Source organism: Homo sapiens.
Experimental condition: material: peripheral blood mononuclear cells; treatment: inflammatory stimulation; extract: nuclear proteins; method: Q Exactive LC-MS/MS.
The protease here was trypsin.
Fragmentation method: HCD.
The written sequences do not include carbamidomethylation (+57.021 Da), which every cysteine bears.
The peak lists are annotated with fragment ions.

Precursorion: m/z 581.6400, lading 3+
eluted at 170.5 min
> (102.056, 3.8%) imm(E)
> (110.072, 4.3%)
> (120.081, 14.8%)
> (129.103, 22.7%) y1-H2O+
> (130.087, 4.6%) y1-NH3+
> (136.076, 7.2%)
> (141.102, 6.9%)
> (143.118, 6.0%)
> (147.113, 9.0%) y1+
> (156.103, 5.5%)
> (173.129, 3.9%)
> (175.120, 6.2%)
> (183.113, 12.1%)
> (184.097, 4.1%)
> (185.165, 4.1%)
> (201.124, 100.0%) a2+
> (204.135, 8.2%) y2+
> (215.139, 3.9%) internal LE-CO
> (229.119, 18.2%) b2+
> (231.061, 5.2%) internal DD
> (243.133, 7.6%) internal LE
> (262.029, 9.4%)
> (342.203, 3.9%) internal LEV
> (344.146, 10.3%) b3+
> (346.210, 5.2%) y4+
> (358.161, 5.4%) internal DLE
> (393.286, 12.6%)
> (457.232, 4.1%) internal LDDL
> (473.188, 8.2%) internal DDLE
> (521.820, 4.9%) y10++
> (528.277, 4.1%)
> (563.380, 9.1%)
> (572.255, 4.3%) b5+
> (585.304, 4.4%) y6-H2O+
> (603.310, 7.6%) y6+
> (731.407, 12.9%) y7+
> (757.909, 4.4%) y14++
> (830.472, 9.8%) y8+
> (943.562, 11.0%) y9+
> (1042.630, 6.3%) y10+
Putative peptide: DLDDLEVLVKQEAAGK 90%
Calculated monoisotopic mass: 1741.9098 Da; Intensity explained: 72%; Backbone bonds with an ion: 11 of 15; Protein match: Pre-mRNA-processing factor 40 homolog B (PRPF40B, Q6NWY9); Position in protein: 166-181; Order taken from the database: D1-L2, D4-L5, Q11-E12